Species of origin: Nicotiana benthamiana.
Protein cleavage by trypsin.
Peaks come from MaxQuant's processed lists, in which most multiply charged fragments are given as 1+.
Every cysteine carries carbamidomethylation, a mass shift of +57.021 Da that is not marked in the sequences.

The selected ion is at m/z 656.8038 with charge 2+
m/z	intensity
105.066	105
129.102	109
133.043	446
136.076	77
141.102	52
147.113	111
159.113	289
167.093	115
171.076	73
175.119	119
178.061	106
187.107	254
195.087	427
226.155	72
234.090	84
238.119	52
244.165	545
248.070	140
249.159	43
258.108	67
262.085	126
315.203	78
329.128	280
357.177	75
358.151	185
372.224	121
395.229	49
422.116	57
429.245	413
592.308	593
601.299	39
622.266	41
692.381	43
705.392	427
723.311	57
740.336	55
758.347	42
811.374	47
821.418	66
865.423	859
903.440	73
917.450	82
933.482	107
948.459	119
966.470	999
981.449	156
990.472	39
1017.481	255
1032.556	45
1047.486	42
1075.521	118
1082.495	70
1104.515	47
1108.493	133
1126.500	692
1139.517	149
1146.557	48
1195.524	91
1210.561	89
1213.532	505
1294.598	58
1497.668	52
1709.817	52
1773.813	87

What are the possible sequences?
VSCTCLYGGAPK (prob. 99%)

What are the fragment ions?
y1-H2O = 129.102, imm C(cam) = 133.043, imm Y = 136.076, y1 = 147.113, a2 = 159.113, b2 = 187.107, y2-H2O = 226.155, internal-CT-CO = 234.090, y2 = 244.165, internal-SC = 248.070, internal-CT = 262.085, y3 = 315.203, b3-H2O = 329.128, y4 = 372.224, internal-CTC = 422.116, y5 = 429.245, y6 = 592.308, y7 = 705.392, y8 = 865.423, y9-H2O = 948.459, y9 = 966.470, y10-H2O = 1108.493, y10 = 1126.500, y11-H2O = 1195.524, y11 = 1213.532